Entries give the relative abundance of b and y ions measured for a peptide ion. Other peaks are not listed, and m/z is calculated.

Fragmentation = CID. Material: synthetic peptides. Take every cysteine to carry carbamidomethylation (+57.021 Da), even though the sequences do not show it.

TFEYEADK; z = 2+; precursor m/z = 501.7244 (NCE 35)
<peaks>
peak 147.113 0.003 (y1)
peak 249.123 0.260 (b2)
peak 262.140 0.011 (y2)
peak 313.145 0.001 (y5++)
peak 333.177 0.027 (y3)
peak 377.666 0.002 (y6++)
peak 378.166 0.074 (b3)
peak 451.201 0.046 (y7++)
peak 462.219 0.038 (y4)
peak 541.229 0.013 (b4)
peak 625.283 0.251 (y5)
peak 670.272 0.010 (b5)
peak 741.309 0.008 (b6)
peak 754.325 1.000 (y6)
peak 856.336 0.015 (b7)
peak 901.394 0.030 (y7)
</peaks>

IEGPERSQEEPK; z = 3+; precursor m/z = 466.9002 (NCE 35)
<peaks>
peak 147.113 0.001 (y1)
peak 187.108 0.001 (y3++)
peak 243.134 0.185 (b2)
peak 244.166 0.063 (y2)
peak 300.155 0.012 (b3)
peak 341.680 0.003 (b6++)
peak 359.174 0.001 (y6++)
peak 373.208 0.008 (y3)
peak 397.208 0.001 (b4)
peak 437.225 0.008 (y7++)
peak 449.225 0.008 (b8++)
peak 501.746 0.002 (y8++)
peak 502.251 0.006 (y4)
peak 513.746 0.004 (b9++)
peak 526.251 0.001 (b5)
peak 550.273 0.036 (y9++)
peak 578.783 1.000 (y10++)
peak 630.309 0.001 (y5)
peak 643.305 0.181 (y11++)
peak 682.352 0.001 (b6)
peak 717.341 0.003 (y6)
peak 769.384 0.001 (b7)
peak 873.442 0.001 (y7)
peak 897.442 0.001 (b8)
peak 1026.485 0.001 (b9)
peak 1155.528 0.001 (b10)
</peaks>

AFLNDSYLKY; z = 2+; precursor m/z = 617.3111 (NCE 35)
<peaks>
peak 182.081 0.142 (y1)
peak 219.113 0.305 (b2)
peak 310.176 0.737 (y2)
peak 332.197 0.147 (b3)
peak 337.181 0.003 (y5++)
peak 394.695 0.006 (y6++)
peak 423.260 0.181 (y3)
peak 446.240 0.067 (b4)
peak 451.716 0.005 (y7++)
peak 508.258 0.363 (y8++)
peak 526.774 0.450 (b9++)
peak 561.267 0.154 (b5)
peak 581.793 0.104 (y9++)
peak 586.324 0.094 (y4)
peak 648.299 0.045 (b6)
peak 673.356 0.151 (y5)
peak 788.383 0.175 (y6)
peak 811.362 0.184 (b7)
peak 902.425 0.669 (y7)
peak 924.446 1.000 (b8)
peak 1015.509 0.809 (y8)
peak 1052.541 0.907 (b9)
peak 1162.578 0.003 (y9)
</peaks>

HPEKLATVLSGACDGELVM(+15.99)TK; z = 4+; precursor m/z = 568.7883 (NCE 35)
<peaks>
peak 198.102 0.007 (y3++)
peak 226.131 0.015 (b6+++)
peak 235.119 0.016 (b2)
peak 247.636 0.011 (y4++)
peak 248.160 0.051 (y2)
peak 259.813 0.009 (b7+++)
peak 292.836 0.032 (b8+++)
peak 303.174 0.014 (b5++)
peak 304.178 0.160 (y5++)
peak 330.531 0.007 (b9+++)
peak 359.541 0.025 (b10+++)
peak 364.162 0.014 (b3)
peak 368.699 0.038 (y6++)
peak 378.549 0.015 (b11+++)
peak 389.216 0.022 (b7++)
peak 395.196 0.286 (y3)
peak 397.210 0.063 (y7++)
peak 402.228 0.110 (b12+++)
peak 438.751 0.064 (b8++)
peak 454.723 0.057 (y8++)
peak 455.571 0.217 (b13+++)
peak 492.257 0.026 (b4)
peak 494.264 0.869 (y4)
peak 495.293 0.396 (b9++)
peak 512.921 0.315 (b15+++)
peak 534.739 0.086 (y9++)
peak 538.809 0.055 (b10++)
peak 555.935 0.604 (b16+++)
peak 593.630 0.270 (b17+++)
peak 598.768 0.018 (y11++)
peak 602.838 0.485 (b12++)
peak 605.341 0.036 (b5)
peak 607.348 0.556 (y5)
peak 626.652 0.348 (b18+++)
peak 636.997 0.007 (y18+++)
peak 642.284 0.103 (y12++)
peak 676.378 0.162 (b6)
peak 682.853 0.220 (b13++)
peak 709.347 0.100 (b20+++)
peak 712.362 0.015 (y20+++)
peak 736.391 0.096 (y6)
peak 740.367 0.400 (b14++)
peak 748.360 0.050 (y14++)
peak 768.877 0.189 (b15++)
peak 777.425 0.039 (b7)
peak 793.412 0.118 (y7)
peak 798.884 0.012 (y15++)
peak 833.399 1.000 (b16++)
peak 834.403 0.285 (y16++)
peak 876.494 0.008 (b8)
peak 890.945 0.092 (y17++)
peak 908.439 0.049 (y8)
peak 1063.516 0.004 (b20++)
peak 1068.040 0.002 (y20++)
peak 1068.470 0.006 (y9)
</peaks>

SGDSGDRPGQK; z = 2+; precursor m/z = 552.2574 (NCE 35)
<peaks>
peak 260.088 0.082 (b3)
peak 275.171 0.036 (y2)
peak 293.177 0.015 (y5++)
peak 332.193 0.018 (y3)
peak 338.138 0.005 (b7++)
peak 347.120 0.050 (b4)
peak 379.201 0.044 (y7++)
peak 404.141 0.040 (b5)
peak 415.175 0.025 (b9++)
peak 422.717 1.000 (y8++)
peak 429.246 0.307 (y4)
peak 479.205 0.061 (b10++)
peak 480.231 0.281 (y9++)
peak 508.741 0.177 (y10++)
peak 519.168 0.191 (b6)
peak 585.347 0.431 (y5)
peak 675.269 0.271 (b7)
peak 700.374 0.067 (y6)
peak 757.395 0.161 (y7)
peak 772.322 0.022 (b8)
peak 829.344 0.047 (b9)
peak 844.427 0.105 (y8)
peak 957.402 0.242 (b10)
peak 959.454 0.028 (y9)
peak 1016.476 0.010 (y10)
</peaks>

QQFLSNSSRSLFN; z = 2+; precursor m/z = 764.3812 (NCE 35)
<peaks>
peak 257.124 0.038 (b2)
peak 280.129 0.121 (y2)
peak 362.193 0.012 (y6++)
peak 393.213 0.017 (y3)
peak 404.193 0.029 (b3)
peak 480.245 0.054 (y4)
peak 506.246 0.013 (y9++)
peak 517.277 0.042 (b4)
peak 568.278 0.063 (b10++)
peak 604.309 0.048 (b5)
peak 624.820 0.158 (b11++)
peak 636.323 0.098 (y11++)
peak 636.346 0.098 (y5)
peak 698.354 1.000 (b12++)
peak 700.352 0.188 (y12++)
peak 718.352 0.095 (b6)
peak 723.378 0.101 (y6)
peak 805.384 0.027 (b7)
peak 810.410 0.088 (y7)
peak 892.416 0.018 (b8)
peak 924.453 0.083 (y8)
peak 1011.485 0.171 (y9)
peak 1048.517 0.059 (b9)
peak 1124.569 0.084 (y10)
peak 1135.549 0.044 (b10)
peak 1248.633 0.189 (b11)
peak 1271.638 0.145 (y11)
peak 1395.702 0.001 (b12)
</peaks>

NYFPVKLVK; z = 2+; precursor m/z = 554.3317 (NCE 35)
<peaks>
peak 244.184 0.001 (y4++)
peak 246.181 0.014 (y2)
peak 278.114 0.204 (b2)
peak 342.244 0.021 (y6++)
peak 359.265 0.021 (y3)
peak 375.203 0.001 (b6++)
peak 415.779 0.175 (y7++)
peak 425.182 0.428 (b3)
peak 431.745 0.005 (b7++)
peak 481.279 0.003 (b8++)
peak 487.360 0.018 (y4)
peak 497.310 0.113 (y8++)
peak 522.235 0.012 (b4)
peak 586.429 0.020 (y5)
peak 621.303 0.005 (b5)
peak 683.481 1.000 (y6)
peak 749.398 0.007 (b6)
peak 830.550 0.789 (y7)
peak 862.482 0.035 (b7)
peak 961.551 0.109 (b8)
peak 993.613 0.008 (y8)
</peaks>

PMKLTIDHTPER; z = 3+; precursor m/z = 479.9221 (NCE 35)
<peaks>
peak 175.119 0.127 (y1)
peak 179.101 0.010 (b3++)
peak 201.111 0.186 (y3++)
peak 229.101 0.184 (b2)
peak 251.635 0.073 (y4++)
peak 286.167 0.040 (b5++)
peak 304.162 0.026 (y2)
peak 320.164 0.134 (y5++)
peak 357.195 0.091 (b3)
peak 377.678 0.081 (y6++)
peak 400.223 0.284 (b7++)
peak 401.214 0.802 (y3)
peak 434.220 0.082 (y7++)
peak 484.743 0.036 (y8++)
peak 502.262 0.195 (y4)
peak 519.276 0.245 (b9++)
peak 541.285 0.312 (y9++)
peak 571.327 0.068 (b5)
peak 605.333 1.000 (y10++)
peak 632.324 0.149 (b11++)
peak 639.321 0.147 (y5)
peak 670.853 0.437 (y11++)
peak 684.411 0.079 (b6)
peak 754.348 0.057 (y6)
peak 799.438 0.116 (b7)
peak 867.432 0.009 (y7)
peak 936.497 0.004 (b8)
peak 968.480 0.013 (y8)
peak 1037.545 0.002 (b9)
peak 1081.564 0.004 (y9)
</peaks>

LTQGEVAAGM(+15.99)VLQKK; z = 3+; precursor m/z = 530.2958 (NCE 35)
<peaks>
peak 202.137 0.001 (y3++)
peak 215.139 0.073 (b2)
peak 275.208 0.003 (y2)
peak 308.213 0.002 (y5++)
peak 343.198 0.008 (b3)
peak 381.731 0.006 (y6++)
peak 400.219 0.006 (b4)
peak 403.266 0.014 (y3)
peak 410.241 0.015 (y7++)
peak 445.760 0.018 (y8++)
peak 481.279 0.034 (y9++)
peak 516.350 0.020 (y4)
peak 529.262 0.001 (b5)
peak 595.334 0.015 (y11++)
peak 615.419 0.004 (y5)
peak 623.845 0.182 (y12++)
peak 628.330 0.004 (b6)
peak 687.874 1.000 (y13++)
peak 699.367 0.002 (b7)
peak 721.887 0.018 (b14++)
peak 738.398 0.243 (y14++)
peak 762.454 0.008 (y6)
peak 770.404 0.001 (b8)
peak 819.476 0.005 (y7)
peak 827.426 0.001 (b9)
peak 890.513 0.004 (y8)
peak 961.550 0.004 (y9)
peak 974.461 0.001 (b10)
peak 1060.618 0.001 (y10)
peak 1073.530 0.001 (b11)
peak 1186.614 0.001 (b12)
peak 1246.682 0.001 (y12)
peak 1314.672 0.001 (b13)
</peaks>

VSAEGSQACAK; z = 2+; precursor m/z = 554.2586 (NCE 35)
<peaks>
peak 187.108 0.115 (b2)
peak 218.150 0.108 (y2)
peak 258.145 0.063 (b3)
peak 289.142 0.085 (y5++)
peak 361.169 0.183 (y7++)
peak 378.181 0.197 (y3)
peak 387.187 0.147 (b4)
peak 425.690 0.078 (y8++)
peak 444.209 0.056 (b5)
peak 449.218 0.375 (y4)
peak 461.208 0.731 (y9++)
peak 504.724 0.600 (y10++)
peak 531.241 0.676 (b6)
peak 577.276 0.200 (y5)
peak 659.299 0.436 (b7)
peak 664.308 0.380 (y6)
peak 721.330 1.000 (y7)
peak 730.337 0.150 (b8)
peak 850.372 0.276 (y8)
peak 890.367 0.135 (b9)
peak 921.409 0.464 (y9)
peak 961.404 0.121 (b10)
peak 1008.441 0.097 (y10)
</peaks>

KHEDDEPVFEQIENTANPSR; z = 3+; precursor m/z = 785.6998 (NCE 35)
<peaks>
peak 237.127 0.001 (y4++)
peak 255.619 0.003 (b4++)
peak 262.151 0.006 (y2)
peak 266.161 0.006 (b2)
peak 272.646 0.003 (y5++)
peak 313.132 0.001 (b5++)
peak 323.169 0.004 (y6++)
peak 359.204 0.308 (y3)
peak 380.191 0.006 (y7++)
peak 395.204 0.003 (b3)
peak 426.180 0.006 (b7++)
peak 473.247 0.223 (y4)
peak 475.714 0.008 (b8++)
peak 501.254 0.006 (y9++)
peak 510.231 0.013 (b4)
peak 544.284 0.145 (y5)
peak 565.283 0.006 (y10++)
peak 613.770 0.108 (b10++)
peak 625.258 0.020 (b5)
peak 629.805 0.012 (y11++)
peak 645.331 0.077 (y6)
peak 677.799 0.219 (b11++)
peak 703.339 0.029 (y12++)
peak 734.341 0.498 (b12++)
peak 754.300 0.051 (b6)
peak 759.374 0.138 (y7)
peak 798.862 0.176 (b13++)
peak 801.400 0.026 (y14++)
peak 851.353 0.004 (b7)
peak 855.884 0.142 (b14++)
peak 888.417 0.215 (y8)
peak 906.408 0.217 (b15++)
peak 941.926 0.412 (b16++)
peak 950.421 0.070 (b8)
peak 980.948 0.012 (y17++)
peak 998.948 1.000 (b17++)
peak 1001.501 0.061 (y9)
peak 1045.469 0.008 (y18++)
peak 1090.990 0.069 (b19++)
peak 1097.490 0.029 (b9)
peak 1113.999 0.020 (y19++)
peak 1129.560 0.030 (y10)
peak 1226.532 0.036 (b10)
peak 1258.602 0.012 (y11)
peak 1354.591 0.022 (b11)
peak 1405.671 0.007 (y12)
peak 1467.675 0.007 (b12)
peak 1596.718 0.001 (b13)
peak 1710.761 0.001 (b14)
</peaks>

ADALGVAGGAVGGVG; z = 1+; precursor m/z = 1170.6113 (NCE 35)
<peaks>
peak 371.193 0.001 (b4)
peak 388.219 0.002 (y5)
peak 428.214 0.005 (b5)
peak 459.256 0.004 (y6)
peak 516.278 0.001 (y7)
peak 527.282 0.007 (b6)
peak 573.299 0.047 (y8)
peak 598.320 0.029 (b7)
peak 644.336 0.076 (y9)
peak 655.341 0.016 (b8)
peak 712.362 0.062 (b9)
peak 743.405 0.012 (y10)
peak 783.400 0.166 (b10)
peak 800.426 0.060 (y11)
peak 882.468 0.351 (b11)
peak 913.510 0.026 (y12)
peak 939.489 0.164 (b12)
peak 984.547 0.036 (y13)
peak 996.511 0.227 (b13)
peak 1095.579 1.000 (b14)
</peaks>